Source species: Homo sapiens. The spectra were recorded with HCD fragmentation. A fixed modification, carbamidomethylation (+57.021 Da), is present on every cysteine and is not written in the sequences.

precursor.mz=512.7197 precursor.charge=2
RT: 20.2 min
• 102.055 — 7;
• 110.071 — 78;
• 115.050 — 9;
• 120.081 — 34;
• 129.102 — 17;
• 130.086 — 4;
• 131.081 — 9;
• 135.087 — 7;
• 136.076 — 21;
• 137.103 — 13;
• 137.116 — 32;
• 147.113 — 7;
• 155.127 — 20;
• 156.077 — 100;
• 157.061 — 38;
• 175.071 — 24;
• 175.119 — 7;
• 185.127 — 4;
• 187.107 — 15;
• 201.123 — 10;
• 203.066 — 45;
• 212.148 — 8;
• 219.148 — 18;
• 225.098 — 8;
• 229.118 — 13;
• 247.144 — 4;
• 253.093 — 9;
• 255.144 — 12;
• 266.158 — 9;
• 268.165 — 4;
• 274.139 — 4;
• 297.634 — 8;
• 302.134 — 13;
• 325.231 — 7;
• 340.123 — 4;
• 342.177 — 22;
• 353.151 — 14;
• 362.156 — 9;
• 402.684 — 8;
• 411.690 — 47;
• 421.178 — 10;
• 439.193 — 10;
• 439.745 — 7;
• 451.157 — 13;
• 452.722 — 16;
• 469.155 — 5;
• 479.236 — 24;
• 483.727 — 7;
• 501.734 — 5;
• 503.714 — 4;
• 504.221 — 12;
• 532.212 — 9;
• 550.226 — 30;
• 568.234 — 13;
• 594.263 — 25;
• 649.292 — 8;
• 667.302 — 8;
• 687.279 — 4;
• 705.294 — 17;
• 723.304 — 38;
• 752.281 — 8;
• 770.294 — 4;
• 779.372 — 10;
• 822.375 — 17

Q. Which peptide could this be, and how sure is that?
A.
1) SDVEDHSVH (99%)

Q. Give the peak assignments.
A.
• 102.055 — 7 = imm. E;
• 110.071 — 78 = imm. H;
• 115.050 — 9 = ?;
• 120.081 — 34 = ?;
• 129.102 — 17 = ?;
• 130.086 — 4 = ?;
• 131.081 — 9 = ?;
• 135.087 — 7 = ?;
• 136.076 — 21 = ?;
• 137.103 — 13 = ?;
• 137.116 — 32 = ?;
• 147.113 — 7 = ?;
• 155.127 — 20 = ?;
• 156.077 — 100 = y1;
• 157.061 — 38 = ?;
• 175.071 — 24 = a2;
• 175.119 — 7 = ?;
• 185.127 — 4 = ?;
• 187.107 — 15 = int(SV);
• 201.123 — 10 = int(VE-CO);
• 203.066 — 45 = b2;
• 212.148 — 8 = ?;
• 219.148 — 18 = ?;
• 225.098 — 8 = int(HS);
• 229.118 — 13 = int(VE);
• 247.144 — 4 = ?;
• 253.093 — 9 = int(DH);
• 255.144 — 12 = y2;
• 266.158 — 9 = ?;
• 268.165 — 4 = ?;
• 274.139 — 4 = a3;
• 297.634 — 8 = y5²⁺;
• 302.134 — 13 = b3;
• 325.231 — 7 = ?;
• 340.123 — 4 = int(DHS);
• 342.177 — 22 = y3;
• 353.151 — 14 = y6-H2O²⁺;
• 362.156 — 9 = y6²⁺;
• 402.684 — 8 = y7-H2O²⁺;
• 411.690 — 47 = y7²⁺;
• 421.178 — 10 = ?;
• 439.193 — 10 = int(DHSV);
• 439.745 — 7 = ?;
• 451.157 — 13 = ?;
• 452.722 — 16 = ?;
• 469.155 — 5 = ?;
• 479.236 — 24 = y4;
• 483.727 — 7 = ?;
• 501.734 — 5 = ?;
• 503.714 — 4 = parent-H2O²⁺;
• 504.221 — 12 = ?;
• 532.212 — 9 = ?;
• 550.226 — 30 = ?;
• 568.234 — 13 = ?;
• 594.263 — 25 = y5;
• 649.292 — 8 = ?;
• 667.302 — 8 = ?;
• 687.279 — 4 = ?;
• 705.294 — 17 = y6-H2O;
• 723.304 — 38 = y6;
• 752.281 — 8 = b7-H2O;
• 770.294 — 4 = b7;
• 779.372 — 10 = ?;
• 822.375 — 17 = y7

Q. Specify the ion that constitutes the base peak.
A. m/z 156.077 represents y1, namely the last residue (H), charge 1+.